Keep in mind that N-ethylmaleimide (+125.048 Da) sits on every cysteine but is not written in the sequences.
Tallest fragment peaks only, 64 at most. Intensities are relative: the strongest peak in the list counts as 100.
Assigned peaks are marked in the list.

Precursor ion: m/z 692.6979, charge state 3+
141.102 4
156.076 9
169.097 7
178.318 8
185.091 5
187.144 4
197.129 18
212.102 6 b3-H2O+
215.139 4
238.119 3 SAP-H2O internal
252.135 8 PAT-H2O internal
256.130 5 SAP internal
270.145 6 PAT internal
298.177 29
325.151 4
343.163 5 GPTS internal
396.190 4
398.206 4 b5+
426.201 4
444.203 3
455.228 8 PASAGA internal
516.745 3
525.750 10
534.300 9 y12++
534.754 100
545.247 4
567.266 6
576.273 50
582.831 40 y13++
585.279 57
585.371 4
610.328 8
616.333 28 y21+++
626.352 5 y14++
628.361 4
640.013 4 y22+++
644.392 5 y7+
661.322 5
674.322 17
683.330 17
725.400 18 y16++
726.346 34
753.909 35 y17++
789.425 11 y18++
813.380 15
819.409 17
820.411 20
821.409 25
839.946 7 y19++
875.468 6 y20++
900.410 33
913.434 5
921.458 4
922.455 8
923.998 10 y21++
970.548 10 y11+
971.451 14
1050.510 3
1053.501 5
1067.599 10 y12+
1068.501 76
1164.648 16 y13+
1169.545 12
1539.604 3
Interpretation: ASAPATAGPTSPPPASAGAGGVRK (prob. 0.90)
Modifications: none
Elemental formula: C88H146N28O30
Calculated monoisotopic mass: 2075.0760 Da
Backbone bonds with an ion: 12 of 23

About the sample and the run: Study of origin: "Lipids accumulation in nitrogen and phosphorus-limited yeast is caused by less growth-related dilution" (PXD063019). Organisms in this study: Yarrowia lipolytica and Rhodotorula toruloides. Protein digestion was performed with trypsin. The technique used to fragment the peptides was HCD.